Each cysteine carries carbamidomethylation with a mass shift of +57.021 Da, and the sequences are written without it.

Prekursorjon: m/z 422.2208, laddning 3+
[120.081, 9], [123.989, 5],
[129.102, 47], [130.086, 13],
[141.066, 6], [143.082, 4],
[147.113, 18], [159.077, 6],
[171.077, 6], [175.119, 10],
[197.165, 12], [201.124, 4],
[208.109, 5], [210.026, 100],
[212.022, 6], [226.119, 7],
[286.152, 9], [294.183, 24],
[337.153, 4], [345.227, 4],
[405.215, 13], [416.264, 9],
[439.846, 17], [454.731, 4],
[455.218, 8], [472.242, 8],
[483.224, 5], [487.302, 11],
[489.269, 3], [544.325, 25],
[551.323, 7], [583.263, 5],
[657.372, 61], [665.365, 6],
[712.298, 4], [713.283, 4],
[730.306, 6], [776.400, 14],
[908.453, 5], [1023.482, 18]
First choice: KIDDQNKEFK, near certain, 99%
Modified residues: none
Formula: C55H89N15O19
Theoretical neutral mass: 1263.6459 Da
Precursor error: -4.2 ppm
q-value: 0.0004
Source protein: Unconventional myosin-Vb (Myo5b, P21271)
Location: 934-943
Neutral mass: 1263.641 Da
Residues whose order the peaks leave open: K1-I2, K7-E8
Peak assignments: imm(F) (120.081); y1-18 (129.102); y1-17 (130.086); y1 (147.113); y2 (294.183); y3-18 (405.215); y7^2 (454.731); b4-17 (455.218); b4 (472.242); y4 (551.323); y5 (665.365); y6-17 (776.400); y7 (908.453); y8 (1023.482)

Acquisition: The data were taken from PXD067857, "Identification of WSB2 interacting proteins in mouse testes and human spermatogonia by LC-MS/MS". Species listed for the study: Homo sapiens and Mus musculus. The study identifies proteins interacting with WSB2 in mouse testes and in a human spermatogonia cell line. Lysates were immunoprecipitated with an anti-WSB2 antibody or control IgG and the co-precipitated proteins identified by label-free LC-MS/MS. Recorded for this sample: material: testis lysate; treatment: anti-WSB2 pull-down. The digesting enzyme was trypsin. Note that the instrument was Orbitrap Fusion Lumos. Processing: isotope clusters collapsed and converted to charge 1; other peaks left as measured.